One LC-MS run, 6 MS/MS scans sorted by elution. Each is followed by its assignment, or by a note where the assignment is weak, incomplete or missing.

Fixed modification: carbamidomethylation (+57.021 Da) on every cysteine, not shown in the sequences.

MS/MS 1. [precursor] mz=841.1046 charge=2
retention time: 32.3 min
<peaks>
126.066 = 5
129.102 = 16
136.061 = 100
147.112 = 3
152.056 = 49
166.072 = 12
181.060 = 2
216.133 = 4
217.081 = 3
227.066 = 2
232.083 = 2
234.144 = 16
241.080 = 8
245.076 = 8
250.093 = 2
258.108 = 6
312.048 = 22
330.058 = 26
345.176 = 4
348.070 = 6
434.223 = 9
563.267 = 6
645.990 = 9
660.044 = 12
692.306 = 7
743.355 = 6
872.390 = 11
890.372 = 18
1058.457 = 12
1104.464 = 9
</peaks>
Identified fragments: -
Peptide call: unassigned

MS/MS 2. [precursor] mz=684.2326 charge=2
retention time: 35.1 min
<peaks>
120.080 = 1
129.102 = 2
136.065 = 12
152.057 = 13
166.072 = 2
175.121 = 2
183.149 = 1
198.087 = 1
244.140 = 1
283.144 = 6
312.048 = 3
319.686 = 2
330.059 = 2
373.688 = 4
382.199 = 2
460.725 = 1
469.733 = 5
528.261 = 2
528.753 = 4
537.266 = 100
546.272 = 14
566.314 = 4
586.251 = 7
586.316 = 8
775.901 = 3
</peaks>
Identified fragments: -
Peptide call: unknown

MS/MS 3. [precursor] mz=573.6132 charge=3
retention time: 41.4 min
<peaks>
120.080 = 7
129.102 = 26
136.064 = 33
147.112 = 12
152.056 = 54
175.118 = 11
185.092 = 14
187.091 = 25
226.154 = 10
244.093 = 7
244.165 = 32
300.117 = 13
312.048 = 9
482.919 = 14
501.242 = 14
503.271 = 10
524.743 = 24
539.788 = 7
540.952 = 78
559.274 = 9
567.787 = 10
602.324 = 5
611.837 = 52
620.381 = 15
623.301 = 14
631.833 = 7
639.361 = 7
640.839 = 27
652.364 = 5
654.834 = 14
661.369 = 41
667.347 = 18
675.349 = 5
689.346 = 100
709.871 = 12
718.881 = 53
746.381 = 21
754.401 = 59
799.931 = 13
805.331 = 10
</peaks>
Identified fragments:
147.11 → y1 +K
244.17 → y2 +P
754.40 → b8
129.10 → y1-H2O
226.15 → y2-H2O
689.35 → b15-H3PO4++
540.95 → parent-H3PO4+++
120.08 → immonium F
Peptide call: APAPRGGFAVPSGET(ph)PK (prob. 30%); or APAPRGGFAVPS(ph)GETPK (prob. 20%); or none of these (prob. 50%)
The fragments leave the site open.

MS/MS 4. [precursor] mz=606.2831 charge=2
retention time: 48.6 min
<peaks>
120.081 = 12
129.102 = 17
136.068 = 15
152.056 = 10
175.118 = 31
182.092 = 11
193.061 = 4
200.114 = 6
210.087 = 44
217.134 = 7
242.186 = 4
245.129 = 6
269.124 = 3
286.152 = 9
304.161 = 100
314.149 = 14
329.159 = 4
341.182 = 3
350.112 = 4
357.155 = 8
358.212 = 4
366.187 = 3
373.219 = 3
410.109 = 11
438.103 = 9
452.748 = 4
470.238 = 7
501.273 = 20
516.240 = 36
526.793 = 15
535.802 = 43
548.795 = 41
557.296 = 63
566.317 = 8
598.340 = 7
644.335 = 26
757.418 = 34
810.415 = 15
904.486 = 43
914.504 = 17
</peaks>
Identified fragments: -
Peptide call: unidentified

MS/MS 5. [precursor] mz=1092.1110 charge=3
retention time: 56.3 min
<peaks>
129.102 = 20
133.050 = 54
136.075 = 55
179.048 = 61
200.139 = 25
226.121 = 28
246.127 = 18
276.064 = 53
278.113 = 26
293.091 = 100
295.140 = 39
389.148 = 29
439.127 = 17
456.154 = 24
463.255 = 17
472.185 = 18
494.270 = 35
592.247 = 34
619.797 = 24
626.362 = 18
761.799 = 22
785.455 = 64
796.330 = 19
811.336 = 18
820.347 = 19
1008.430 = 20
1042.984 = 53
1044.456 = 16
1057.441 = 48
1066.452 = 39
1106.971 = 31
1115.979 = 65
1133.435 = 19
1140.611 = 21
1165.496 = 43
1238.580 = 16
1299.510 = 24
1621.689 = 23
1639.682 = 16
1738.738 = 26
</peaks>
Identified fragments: -
Peptide call: unknown

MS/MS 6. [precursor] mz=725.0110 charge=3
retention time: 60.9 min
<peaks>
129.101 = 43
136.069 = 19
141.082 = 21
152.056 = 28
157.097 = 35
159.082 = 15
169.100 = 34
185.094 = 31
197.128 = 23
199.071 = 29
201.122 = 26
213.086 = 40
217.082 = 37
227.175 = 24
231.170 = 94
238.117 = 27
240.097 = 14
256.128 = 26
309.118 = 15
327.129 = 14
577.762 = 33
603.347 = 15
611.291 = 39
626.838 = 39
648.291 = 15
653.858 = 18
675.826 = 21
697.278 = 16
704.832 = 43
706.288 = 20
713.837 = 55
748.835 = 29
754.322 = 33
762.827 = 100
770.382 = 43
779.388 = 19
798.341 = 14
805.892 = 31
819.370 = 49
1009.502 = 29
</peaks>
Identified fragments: -
Peptide call: unidentified

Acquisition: Sampled organism(s): Homo sapiens. Sample details: material: cancer cell line. Peptides were generated by digestion with trypsin. These spectra were measured on Q Exactive Plus.